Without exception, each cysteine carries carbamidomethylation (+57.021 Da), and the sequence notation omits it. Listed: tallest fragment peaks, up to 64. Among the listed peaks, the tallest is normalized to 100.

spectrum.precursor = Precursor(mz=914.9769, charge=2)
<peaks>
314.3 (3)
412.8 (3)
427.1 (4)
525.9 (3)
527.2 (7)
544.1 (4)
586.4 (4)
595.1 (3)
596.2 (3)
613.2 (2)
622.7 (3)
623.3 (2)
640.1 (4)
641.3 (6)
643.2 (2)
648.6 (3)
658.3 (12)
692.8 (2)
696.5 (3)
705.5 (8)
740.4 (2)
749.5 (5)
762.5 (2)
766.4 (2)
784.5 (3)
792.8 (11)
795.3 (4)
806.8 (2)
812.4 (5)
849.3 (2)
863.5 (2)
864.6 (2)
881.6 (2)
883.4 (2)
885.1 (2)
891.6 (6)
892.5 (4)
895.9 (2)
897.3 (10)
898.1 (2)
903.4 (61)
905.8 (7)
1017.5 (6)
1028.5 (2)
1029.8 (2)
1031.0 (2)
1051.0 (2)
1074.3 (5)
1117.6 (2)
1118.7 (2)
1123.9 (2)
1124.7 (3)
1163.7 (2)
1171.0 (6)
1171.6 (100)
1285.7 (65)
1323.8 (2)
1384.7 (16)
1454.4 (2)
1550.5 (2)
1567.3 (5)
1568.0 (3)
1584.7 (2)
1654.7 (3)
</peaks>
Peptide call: MISIVNPGNPTGCILSR
Confidence: firm
Other contenders: none close
Molecular formula: C77H133N23O24S2 | Monoisotopic mass: 1827.9335 Da | Matched intensity: 72% | Bond coverage: 10 of 16 | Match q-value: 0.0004 | Protein: Aminotransferase (CLNEO_23410, A0A136WD18) | Position in protein: 165-181
Annotation: 314.3 b_3-H2O, 427.1 b_4-H2O, 586.4 y_11²⁺, 641.3 b_6-NH3, 643.2 y_12²⁺, 648.6 y_5, 658.3 b_6, 692.8 y_13²⁺, 705.5 y_6, 749.5 y_14²⁺, 792.8 y_15²⁺, 795.3 b_8-NH3, 812.4 b_8, 903.4 y_8, 1017.5 y_9, 1124.7 b_11, 1163.7 b_12-H2O, 1171.6 y_11, 1285.7 y_12, 1384.7 y_13, 1654.7 b_16

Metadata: The study covers Acetobacterium wieringae and Anaerotignum neopropionicum DSM 3847. Sample conditions: strain: Acetobacterium wieringae strain JM + Anaerotignum neopropionicum DSM 3847; material: cell pellet; treatment: carbon monoxide with 20 mM acetate; medium: basal medium with 1 mM formate, 0.1 g/L yeast extract, 20 mM acetate, CO/N2/CO2 (50:30:20) headspace; time: day 4; extract: SDS lysate, in-gel trypsin digest; fraction: gel slice 2. Digestion enzyme: trypsin. For these measurements the instrument was LTQ Orbitrap and fragmentation was done by CID. Fragment m/z values are accurate only to about 0.5.